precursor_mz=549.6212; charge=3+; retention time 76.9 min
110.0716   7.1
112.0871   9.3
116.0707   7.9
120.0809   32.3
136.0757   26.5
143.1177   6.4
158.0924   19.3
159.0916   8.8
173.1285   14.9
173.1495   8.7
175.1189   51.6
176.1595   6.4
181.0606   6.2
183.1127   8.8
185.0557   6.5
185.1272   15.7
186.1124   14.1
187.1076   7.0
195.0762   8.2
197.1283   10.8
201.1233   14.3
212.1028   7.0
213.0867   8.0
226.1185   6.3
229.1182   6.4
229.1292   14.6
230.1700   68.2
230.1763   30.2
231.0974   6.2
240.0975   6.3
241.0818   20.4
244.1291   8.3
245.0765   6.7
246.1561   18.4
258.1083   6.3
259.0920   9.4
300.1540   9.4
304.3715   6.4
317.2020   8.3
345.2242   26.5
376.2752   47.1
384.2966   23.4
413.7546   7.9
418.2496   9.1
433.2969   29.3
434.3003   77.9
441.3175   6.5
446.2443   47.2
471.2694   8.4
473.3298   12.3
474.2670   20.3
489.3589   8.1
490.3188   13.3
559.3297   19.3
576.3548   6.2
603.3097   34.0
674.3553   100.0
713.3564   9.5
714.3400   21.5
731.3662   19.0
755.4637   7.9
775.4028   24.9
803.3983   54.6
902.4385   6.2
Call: [+229.1629]-SELDELQEEVAR
Estimated confidence: 99%
PTMs: a TMT 6/10/11-plex tag on the N-terminus
Elemental formula: C66[13C]4H116N17[15N]O27
Theoretical neutral mass: 1645.8362 Da
Share of listed intensity explained: 56%
Bond coverage: 11 of 11
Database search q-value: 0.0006
Organism: Homo sapiens
Explained peaks: 674.3553 [b4]; 230.1700 [intact tag]; 803.3983 [b5]; 175.1189 [y1]; 446.2443 [b2]; 603.3097 [y5]; 345.2242 [y3]; 775.4028 [a5]; 714.3400 [y6-NH3]; 241.0818 [EE-H2O internal]; 474.2670 [y4]; 559.3297 [b3]; 158.0924 [y1-NH3]; 731.3662 [y6]; 246.1561 [y2]; 229.1292 [y2-NH3]; 201.1233 [LD-CO internal]; 713.3564 [y6-H2O]; 259.0920 [EE internal]; 300.1540 [EVA internal]; 112.0871 [imm. R-NH3]; 418.2496 [a2]; 317.2020 [b1]; 245.0765 [DE internal]; 229.1182 [LD internal]; 240.0975 [QE-H2O internal]; 258.1083 [QE internal]; 231.0974 [EE-CO internal]

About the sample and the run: This one is from Homo sapiens. The peptides come from proteins digested with trypsin. Note that the data were acquired on Q Exactive HF with HCD fragmentation.